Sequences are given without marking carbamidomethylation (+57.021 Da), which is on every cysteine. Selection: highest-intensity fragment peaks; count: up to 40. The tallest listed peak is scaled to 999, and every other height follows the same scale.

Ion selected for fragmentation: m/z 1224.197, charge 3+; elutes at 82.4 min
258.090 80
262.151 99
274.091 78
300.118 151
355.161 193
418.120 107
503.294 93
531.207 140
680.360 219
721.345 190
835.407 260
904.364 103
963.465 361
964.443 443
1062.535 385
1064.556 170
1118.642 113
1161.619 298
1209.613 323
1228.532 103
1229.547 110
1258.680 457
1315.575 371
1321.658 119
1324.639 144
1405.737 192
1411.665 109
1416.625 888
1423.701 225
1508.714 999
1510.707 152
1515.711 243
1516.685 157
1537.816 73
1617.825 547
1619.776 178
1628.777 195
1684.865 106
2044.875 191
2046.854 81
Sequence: GGYYYYHNLETQEGGWDEPSDFVQNSMQLSR
Reliability: 90%
Calculated mass: 3669.5743 Da; Matched intensity: 32%; Protein match: IQ motif containing GTPase activating protein 1 (IQGAP1, A0AC11C1R8); Taxon: Ovis aries; Neutral mass: 3669.569 Da; Order taken from the database: G1-H7, N8-E18, N25-M27, Q28-L29, S30-R31
Peak annotations: 262.151 y2, 300.118 PSD internal, 503.294 y4, 835.407 y7, 904.364 b7, 963.465 y8, 1062.535 y9, 1209.613 y10, 1324.639 y11, 1411.665 y12, 1508.714 y13

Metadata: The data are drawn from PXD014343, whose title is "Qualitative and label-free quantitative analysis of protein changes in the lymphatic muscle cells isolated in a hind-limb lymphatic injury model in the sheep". Sample origin: Ovis aries. Recorded for this sample: material: primary lymphatic muscle cells (cultured); medium: DMEM high glucose with 10% fetal bovine serum; pooling: cells pooled from three sheep by leg of origin. Peptides were produced with trypsin as the protease. MS instrument: Q Exactive.